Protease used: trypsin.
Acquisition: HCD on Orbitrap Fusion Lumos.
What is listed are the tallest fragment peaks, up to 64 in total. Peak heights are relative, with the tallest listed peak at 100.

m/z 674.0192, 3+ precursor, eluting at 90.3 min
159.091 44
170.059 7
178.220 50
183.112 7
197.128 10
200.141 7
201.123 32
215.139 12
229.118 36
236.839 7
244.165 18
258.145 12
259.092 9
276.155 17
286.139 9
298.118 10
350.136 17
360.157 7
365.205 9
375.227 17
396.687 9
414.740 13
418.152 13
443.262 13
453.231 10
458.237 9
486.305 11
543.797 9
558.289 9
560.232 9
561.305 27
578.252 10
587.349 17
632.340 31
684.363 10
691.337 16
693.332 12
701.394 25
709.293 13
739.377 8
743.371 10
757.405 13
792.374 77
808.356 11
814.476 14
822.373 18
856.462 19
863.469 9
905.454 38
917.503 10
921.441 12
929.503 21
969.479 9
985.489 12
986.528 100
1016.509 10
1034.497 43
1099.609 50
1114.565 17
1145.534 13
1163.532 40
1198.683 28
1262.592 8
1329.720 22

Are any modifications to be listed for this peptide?
Yes, this peptide carries a diglycine remnant of ubiquitin on K15.

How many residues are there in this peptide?
It contains 17 residues.

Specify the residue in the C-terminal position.
It is lysine (K).

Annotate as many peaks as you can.
244.17  y(2) +PK
486.31  y(3) +K[GG]
587.35  y(4) +T
701.39  y(5) +N
814.48  y(6) +I
929.50  y(7) +D
986.53  y(8) +G
1099.61  y(9) +L
1198.68  y(10) +V
1329.72  y(11) +M
229.12  b(2) +ID
578.25  b(5) +FSD
691.34  b(6) +I
822.37  b(7) +M
921.44  b(8) +V
684.36  y(5)-NH3
560.23  b(5)-H2O
1016.51  b(9)-H2O
201.12  a(2)
286.14  int(LGD)
350.14  int(DFS)
360.16  int(DIM)
458.24  int(NTK[GG])

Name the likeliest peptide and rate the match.
IDFSDIMVLGDINTK[GG]PK
Confidence in the match: very high, 99%

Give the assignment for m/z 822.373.
Identity of m/z 822.373: b(7) - the first 7 residues (IDFSDIM), charge 1+.

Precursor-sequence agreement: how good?
The deviation from the calculated m/z of 674.0188 is +0.5 ppm.